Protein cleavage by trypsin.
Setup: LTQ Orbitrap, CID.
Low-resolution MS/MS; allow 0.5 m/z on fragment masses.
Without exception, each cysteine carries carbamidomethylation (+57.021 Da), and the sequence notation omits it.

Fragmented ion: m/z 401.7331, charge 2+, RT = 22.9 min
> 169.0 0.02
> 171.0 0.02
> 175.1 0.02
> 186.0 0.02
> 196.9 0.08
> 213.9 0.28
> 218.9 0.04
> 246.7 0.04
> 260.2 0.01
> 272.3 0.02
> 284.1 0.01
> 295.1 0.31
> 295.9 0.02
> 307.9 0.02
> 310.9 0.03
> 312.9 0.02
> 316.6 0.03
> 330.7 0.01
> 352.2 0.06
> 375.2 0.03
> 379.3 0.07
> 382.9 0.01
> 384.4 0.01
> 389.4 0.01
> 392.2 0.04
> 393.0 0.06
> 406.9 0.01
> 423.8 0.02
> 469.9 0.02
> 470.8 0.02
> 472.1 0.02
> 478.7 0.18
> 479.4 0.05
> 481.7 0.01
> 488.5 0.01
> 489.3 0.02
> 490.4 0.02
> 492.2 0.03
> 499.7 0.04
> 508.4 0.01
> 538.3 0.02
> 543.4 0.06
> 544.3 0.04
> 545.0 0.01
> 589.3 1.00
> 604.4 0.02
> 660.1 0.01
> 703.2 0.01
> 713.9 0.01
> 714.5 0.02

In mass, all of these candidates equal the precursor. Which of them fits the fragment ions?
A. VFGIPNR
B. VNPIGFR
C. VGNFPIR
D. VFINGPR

Option B, VNPIGFR. Matched b and y ions by option: 5 for A, 12 for B, 3 for C and 5 for D.

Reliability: 99%
Ion assignments:
y1 175.1
a2 186.0
b2-NH3 196.9
b2 213.9
y4(2+) 246.7
y5(2+) 295.1
y6(2+) 352.2
y3 379.3
y4 492.2
y5 589.3